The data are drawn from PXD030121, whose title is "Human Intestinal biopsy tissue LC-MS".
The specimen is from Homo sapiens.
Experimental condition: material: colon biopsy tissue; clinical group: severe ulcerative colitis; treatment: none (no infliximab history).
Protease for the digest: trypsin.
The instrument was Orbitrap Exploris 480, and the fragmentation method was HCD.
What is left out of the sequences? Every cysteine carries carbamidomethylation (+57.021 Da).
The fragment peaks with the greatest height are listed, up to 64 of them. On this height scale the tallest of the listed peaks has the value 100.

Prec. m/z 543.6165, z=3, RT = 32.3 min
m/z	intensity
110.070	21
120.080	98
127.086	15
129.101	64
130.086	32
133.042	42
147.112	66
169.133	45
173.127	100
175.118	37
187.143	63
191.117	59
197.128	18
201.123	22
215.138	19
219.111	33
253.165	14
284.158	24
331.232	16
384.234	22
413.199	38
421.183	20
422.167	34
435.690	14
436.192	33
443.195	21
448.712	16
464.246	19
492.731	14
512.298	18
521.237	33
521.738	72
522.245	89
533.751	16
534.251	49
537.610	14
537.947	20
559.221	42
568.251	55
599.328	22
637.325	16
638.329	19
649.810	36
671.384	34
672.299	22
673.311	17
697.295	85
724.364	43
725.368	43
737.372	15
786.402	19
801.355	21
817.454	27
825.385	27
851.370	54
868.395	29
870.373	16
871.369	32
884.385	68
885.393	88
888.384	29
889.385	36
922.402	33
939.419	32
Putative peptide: RQVQSLT[-18.0106]CEVDALK
Conf.: 0.15
Not ruled out: RQVQSLTCEVD[-18.0106]ALK - 0.10; RQVQSLTCE[-18.0106]VDALK - 0.10
Too few site-determining ions to place the modification firmly.
Measured neutral mass: 1627.828 Da
Peak identities, assuming the first:
110.070	21	?
120.080	98	?
127.086	15	?
129.101	64	y1-H2O
130.086	32	y1-NH3
133.042	42	imm. C(cam)
147.112	66	y1
169.133	45	?
173.127	100	?
175.118	37	?
187.143	63	?
191.117	59	?
197.128	18	?
201.123	22	?
215.138	19	?
219.111	33	?
253.165	14	?
284.158	24	?
331.232	16	y3
384.234	22	b3
413.199	38	?
421.183	20	?
422.167	34	?
435.690	14	?
436.192	33	?
443.195	21	?
448.712	16	?
464.246	19	?
492.731	14	?
512.298	18	b4
521.237	33	?
521.738	72	?
522.245	89	?
533.751	16	b9-H2O(2+)
534.251	49	b9-NH3(2+)
537.610	14	p-H2O(3+)
537.947	20	p-NH3(3+)
559.221	42	?
568.251	55	?
599.328	22	b5
637.325	16	?
638.329	19	?
649.810	36	b11(2+)
671.384	34	?
672.299	22	?
673.311	17	?
697.295	85	?
724.364	43	?
725.368	43	?
737.372	15	?
786.402	19	?
801.355	21	?
817.454	27	?
825.385	27	?
851.370	54	?
868.395	29	?
870.373	16	?
871.369	32	?
884.385	68	?
885.393	88	?
888.384	29	?
889.385	36	?
922.402	33	?
939.419	32	?